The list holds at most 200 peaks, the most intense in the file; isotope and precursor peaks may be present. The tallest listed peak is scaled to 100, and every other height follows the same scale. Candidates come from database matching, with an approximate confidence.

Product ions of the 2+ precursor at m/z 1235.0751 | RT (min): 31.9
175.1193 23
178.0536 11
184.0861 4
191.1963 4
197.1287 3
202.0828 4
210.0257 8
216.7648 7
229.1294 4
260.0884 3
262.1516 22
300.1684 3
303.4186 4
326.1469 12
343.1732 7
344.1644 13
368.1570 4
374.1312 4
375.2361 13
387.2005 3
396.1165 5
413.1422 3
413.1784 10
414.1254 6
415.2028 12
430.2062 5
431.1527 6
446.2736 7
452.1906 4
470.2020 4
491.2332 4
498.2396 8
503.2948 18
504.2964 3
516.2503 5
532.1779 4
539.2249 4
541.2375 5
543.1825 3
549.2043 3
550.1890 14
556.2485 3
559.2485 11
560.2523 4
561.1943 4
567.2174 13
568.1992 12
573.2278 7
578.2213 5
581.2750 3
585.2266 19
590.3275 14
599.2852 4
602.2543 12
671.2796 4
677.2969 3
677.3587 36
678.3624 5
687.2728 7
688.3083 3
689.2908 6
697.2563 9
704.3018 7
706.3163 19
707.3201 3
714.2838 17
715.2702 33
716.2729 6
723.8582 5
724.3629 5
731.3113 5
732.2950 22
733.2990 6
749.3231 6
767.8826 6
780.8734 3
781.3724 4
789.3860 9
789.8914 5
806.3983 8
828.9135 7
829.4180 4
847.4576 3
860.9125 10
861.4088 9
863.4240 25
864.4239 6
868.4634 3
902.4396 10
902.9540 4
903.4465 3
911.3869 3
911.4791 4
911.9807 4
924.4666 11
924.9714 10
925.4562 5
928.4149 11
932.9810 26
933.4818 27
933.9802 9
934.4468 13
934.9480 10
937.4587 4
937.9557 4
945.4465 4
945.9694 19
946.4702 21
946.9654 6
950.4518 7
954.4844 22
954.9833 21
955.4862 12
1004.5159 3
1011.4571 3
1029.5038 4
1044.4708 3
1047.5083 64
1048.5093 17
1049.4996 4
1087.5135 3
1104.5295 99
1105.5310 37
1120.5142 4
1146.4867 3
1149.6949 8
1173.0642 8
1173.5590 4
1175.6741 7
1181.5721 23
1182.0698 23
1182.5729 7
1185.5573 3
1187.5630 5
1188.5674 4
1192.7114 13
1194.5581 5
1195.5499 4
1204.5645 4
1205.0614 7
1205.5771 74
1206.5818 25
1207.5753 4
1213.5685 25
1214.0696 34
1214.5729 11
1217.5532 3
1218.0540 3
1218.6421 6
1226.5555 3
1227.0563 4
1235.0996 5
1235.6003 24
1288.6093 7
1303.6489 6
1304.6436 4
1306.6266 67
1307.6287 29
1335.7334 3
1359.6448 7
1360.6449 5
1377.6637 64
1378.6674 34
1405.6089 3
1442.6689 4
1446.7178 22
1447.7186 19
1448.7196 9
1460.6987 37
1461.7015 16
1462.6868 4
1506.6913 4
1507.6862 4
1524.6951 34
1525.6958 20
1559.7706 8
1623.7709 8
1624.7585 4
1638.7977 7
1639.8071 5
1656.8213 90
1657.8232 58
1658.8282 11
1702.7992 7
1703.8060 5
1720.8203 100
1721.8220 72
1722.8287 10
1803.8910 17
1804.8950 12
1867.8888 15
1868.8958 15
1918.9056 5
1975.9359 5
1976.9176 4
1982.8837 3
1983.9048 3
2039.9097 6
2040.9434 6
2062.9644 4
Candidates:
- [+43.0058]-KGNSGDFPVM[+15.9949]ATTGPSGESSGALSR, possible
- K[+43.0058]GNSGDFPVM[+15.9949]ATTGPSGESSGALSR, unlikely
Source protein: Uncharacterized protein (NITINOP_1582, A0A0S4KTC6) | Position in protein: 617-641 | Observed mass: 2468.136 Da
Marked peaks (best match): 175.1193: y1, 262.1516: y2, 375.2361: y3, 446.2736: y4, 503.2948: y5, 590.3275: y6, 677.3587: y7, 806.3983: y8, 863.4240: y9, 950.4518: y10, 1047.5083: y11, 1104.5295: y12, 1205.5771: y13, 1306.6266: y14, 1377.6637: y15, 1524.6951: y16, 1623.7709: y17, 1720.8203: y18, 860.9125: y18^2, 1867.8888: y19, 934.4468: y19^2, 229.1294: b2, 343.1732: b3, 430.2062: b4, 602.2543: b6, 749.3231: b7, 945.4465: b9, 1029.5038: y11-H2O, 1087.5135: y12-NH3, 1187.5630: y13-H2O, 1288.6093: y14-H2O, 1359.6448: y15-H2O, 1460.6987: y16-CH4SO, 1506.6913: y16-H2O, 1559.7706: y17-CH4SO, 1656.8213: y18-CH4SO, 1702.7992: y18-H2O, 828.9135: y18-CH4SO^2, 1803.8910: y19-CH4SO, 1918.9056: y20-CH4SO, 1975.9359: y21-CH4SO, 2062.9644: y22-CH4SO, 326.1469: b3-NH3, 413.1784: b4-NH3, 470.2020: b5-NH3, 585.2266: b6-NH3, 731.3113: b7-H2O, 732.2950: b7-NH3, 928.4149: b9-NH3, 1146.4867: b11-NH3, 1405.6089: b14-NH3, 1226.5555: prec-NH3^2, 197.1287: PV internal, 202.0828: NS internal, 260.0884: SGD internal, 344.1644: PVM[+15.9949] internal, 374.1312: NSGD internal, 415.2028: PVM[+15.9949]A internal, 491.2332: FPVM[+15.9949] internal, 516.2503: PVM[+15.9949]AT internal, 504.2964: y5+i, 678.3624: y7+i, 733.2990: b7-NH3+i, 829.4180: y18-CH4SO^2+i, 861.4088: y18^2+i, 864.4239: y9+i, 934.9480: y19^2+i, 1048.5093: y11+i, 1105.5310: y12+i, 1188.5674: y13-H2O+i, 1206.5818: y13+i, 1207.5753: y13+2i, 1227.0563: prec-NH3^2+i, 1307.6287: y14+i, 1360.6449: y15-H2O+i, 1378.6674: y15+i, 1461.7015: y16-CH4SO+i, 1507.6862: y16-H2O+i, 1525.6958: y16+i, 1657.8232: y18-CH4SO+i, 1658.8282: y18-CH4SO+2i, 1703.8060: y18-H2O+i, 1721.8220: y18+i, 1722.8287: y18+2i, 1804.8950: y19-CH4SO+i, 1868.8958: y19+i

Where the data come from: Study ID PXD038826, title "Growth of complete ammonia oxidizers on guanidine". The sample is from Candidatus Nitrospira inopinata. Protease: trypsin. Spectra from Q Exactive HF, fragmentation method HCD.